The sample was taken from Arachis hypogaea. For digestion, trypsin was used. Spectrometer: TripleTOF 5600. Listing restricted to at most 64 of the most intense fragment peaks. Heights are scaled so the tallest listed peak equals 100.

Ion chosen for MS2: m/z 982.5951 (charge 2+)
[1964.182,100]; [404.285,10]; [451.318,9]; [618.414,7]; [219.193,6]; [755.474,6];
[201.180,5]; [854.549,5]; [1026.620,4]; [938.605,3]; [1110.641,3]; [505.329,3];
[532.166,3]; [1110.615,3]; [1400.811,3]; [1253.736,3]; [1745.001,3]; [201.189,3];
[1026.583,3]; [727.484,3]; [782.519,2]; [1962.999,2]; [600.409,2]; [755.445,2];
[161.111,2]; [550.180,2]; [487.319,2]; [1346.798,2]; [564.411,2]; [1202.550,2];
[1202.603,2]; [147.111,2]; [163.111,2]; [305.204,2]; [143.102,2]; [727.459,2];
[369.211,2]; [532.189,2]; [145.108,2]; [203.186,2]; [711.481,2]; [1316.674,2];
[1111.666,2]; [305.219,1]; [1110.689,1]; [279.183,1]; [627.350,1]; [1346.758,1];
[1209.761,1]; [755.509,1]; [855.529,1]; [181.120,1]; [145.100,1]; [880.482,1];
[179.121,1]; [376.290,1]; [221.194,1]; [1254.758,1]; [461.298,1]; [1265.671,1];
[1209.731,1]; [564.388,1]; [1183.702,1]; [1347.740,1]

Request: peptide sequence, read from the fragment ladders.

The 2+ precursor ion, m/z 982.5951, has neutral mass 1963.176 Da.

The y series goes from the C-terminus, and its starting value is water plus a proton (19.018):
y1 451.318: +432.300 = K(+304.21)
y2 564.411: +113.093 = L/I
y3 711.481: +147.070 = F
y4 782.519: +71.038 = A
y(n) 938.605: +156.086 = possibly R, or G + V (order not shown)
y(n) 1110.641: +172.036 = possibly D + G (order not shown)
y(n) 1346.758: +236.117 = possibly H + V (order not shown)
Subtract the last y ion from the whole peptide (MH+): 617.42 = an unread stretch

b ions, from the N-terminus, starting at a proton (1.007):
b1 404.285: +403.278 = V with the terminal +304.21
b2 505.329: +101.044 = T
b3 618.414: +113.085 = L/I
b4 755.474: +137.060 = H
b5 854.549: +99.075 = V
b7 1026.583: +172.034 = possibly D + G (order not shown)

Combined: [+304.2054]-VTLHV[172.034 Da][156.086 Da]AFLK[+304.2054]. These steps give only the mass of each gap. Leu and Ile weigh the same, so both are written L.

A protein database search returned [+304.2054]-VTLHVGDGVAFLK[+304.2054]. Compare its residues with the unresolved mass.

GD weighs 172.048, for the gap of 172.034.
GV weighs 156.090, for the gap of 156.086.
Total: 1963.172 Da calculated, 1963.176 Da from the precursor.

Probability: 99%
Fragment annotation:
mz,ion
451.318,y(1)
564.411,y(2)
711.481,y(3)
782.519,y(4)
938.605,y(6)
1110.641,y(8)
1209.731,y(9)
1346.758,y(10)
404.285,b(1)
505.329,b(2)
618.414,b(3)
755.474,b(4)
854.549,b(5)
1026.583,b(7)
1253.736,b(10)
627.350,b(10)²⁺
1400.811,b(11)
461.298,y(6)-NH3²⁺
487.319,b(2)-H2O
600.409,b(3)-H2O
376.290,a(1)
727.484,a(4)
1964.182,parent